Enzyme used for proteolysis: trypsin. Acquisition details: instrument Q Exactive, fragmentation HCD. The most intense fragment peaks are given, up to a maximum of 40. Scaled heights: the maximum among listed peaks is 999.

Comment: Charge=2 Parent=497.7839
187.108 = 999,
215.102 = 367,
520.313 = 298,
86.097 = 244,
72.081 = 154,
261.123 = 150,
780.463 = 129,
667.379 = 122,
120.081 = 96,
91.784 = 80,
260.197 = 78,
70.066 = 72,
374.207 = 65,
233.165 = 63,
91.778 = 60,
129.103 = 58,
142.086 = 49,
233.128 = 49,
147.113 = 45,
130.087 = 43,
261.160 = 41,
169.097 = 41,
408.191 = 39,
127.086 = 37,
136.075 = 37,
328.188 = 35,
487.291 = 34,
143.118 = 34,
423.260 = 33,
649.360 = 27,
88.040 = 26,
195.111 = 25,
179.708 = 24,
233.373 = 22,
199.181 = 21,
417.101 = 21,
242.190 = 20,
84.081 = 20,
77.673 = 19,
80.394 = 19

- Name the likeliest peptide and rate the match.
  {"DVLFPYIK": "99%"}

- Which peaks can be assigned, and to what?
  y1 at 147.113; y2 at 260.197; y3 at 423.260; y4 at 520.313; y5 at 667.379; y6 at 780.463; b2 at 215.102; b3 at 328.188; y1-H2O at 129.103; y1-NH3 at 130.087; a1 at 88.040; a2 at 187.108; internal PY-CO at 233.128; internal LF-CO at 233.165; internal PY at 261.123; internal LF at 261.160; internal PYI at 374.207; internal FPY at 408.191; immonium P at 70.066; immonium V at 72.081; immonium K-NH3 at 84.081; immonium L/I at 86.097; immonium F at 120.081; immonium Y at 136.075